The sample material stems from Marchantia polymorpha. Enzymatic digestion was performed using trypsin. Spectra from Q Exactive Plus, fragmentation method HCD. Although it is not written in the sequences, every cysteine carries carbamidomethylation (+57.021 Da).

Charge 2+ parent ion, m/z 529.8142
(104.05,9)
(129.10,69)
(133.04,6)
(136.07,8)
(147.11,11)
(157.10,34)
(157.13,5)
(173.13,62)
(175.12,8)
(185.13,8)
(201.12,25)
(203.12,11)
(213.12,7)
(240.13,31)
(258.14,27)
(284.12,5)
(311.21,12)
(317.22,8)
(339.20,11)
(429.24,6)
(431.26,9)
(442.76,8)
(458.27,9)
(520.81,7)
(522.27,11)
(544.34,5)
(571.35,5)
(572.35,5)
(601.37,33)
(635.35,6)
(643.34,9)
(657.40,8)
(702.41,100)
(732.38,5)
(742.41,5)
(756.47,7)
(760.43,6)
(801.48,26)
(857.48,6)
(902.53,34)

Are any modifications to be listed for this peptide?
No, none.

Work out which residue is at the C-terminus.
Lysine, symbol K.

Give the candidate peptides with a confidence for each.
1. GVTVTGLNGLK (confidence 0.99)

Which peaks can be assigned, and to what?
- y1 +K, 147.11
- y3 +GL, 317.22
- y4 +N, 431.26
- y6 +GL, 601.37
- y7 +T, 702.41
- y8 +V, 801.48
- y9 +T, 902.53
- b2 +GV, 157.10
- b3 +T, 258.14
- b8, 742.41
- y9-H2O++, 442.76
- b3-H2O, 240.13
- b4-H2O, 339.20
- a2, 129.10
- precursor-H2O++, 520.81
- internal VT-CO, 173.13
- internal VT, 201.12

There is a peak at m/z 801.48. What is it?
You are looking at y8 at m/z 801.48, which corresponds to the last 8 residues (VTGLNGLK), charge 1+.

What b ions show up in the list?
b2, b3 and b8.